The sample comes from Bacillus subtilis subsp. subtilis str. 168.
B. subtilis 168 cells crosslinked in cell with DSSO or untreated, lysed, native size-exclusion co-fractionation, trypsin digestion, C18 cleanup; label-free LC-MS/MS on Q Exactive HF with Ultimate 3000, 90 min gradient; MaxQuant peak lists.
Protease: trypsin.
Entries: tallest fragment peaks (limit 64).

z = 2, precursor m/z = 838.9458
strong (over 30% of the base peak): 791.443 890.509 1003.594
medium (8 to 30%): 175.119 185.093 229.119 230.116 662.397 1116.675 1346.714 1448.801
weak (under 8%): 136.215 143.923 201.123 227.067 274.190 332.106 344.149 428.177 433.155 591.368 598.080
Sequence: GATTDDLLVEAFAVVR
Conf.: 99%
Precursor error: -0.6 ppm; Intensity explained: 87%; Bond coverage: 10 of 15; Species: Bacillus subtilis
Labelled peaks: 175.119 y1 | 274.190 y2 | 591.368 y5 | 662.397 y6 | 791.443 y7 | 890.509 y8 | 1003.594 y9 | 1116.675 y10 | 1346.714 y12 | 230.116 b3 | 428.177 b5-H2O | 201.123 int DL-CO | 229.119 int DL | 332.106 int TDD | 433.155 int TTDD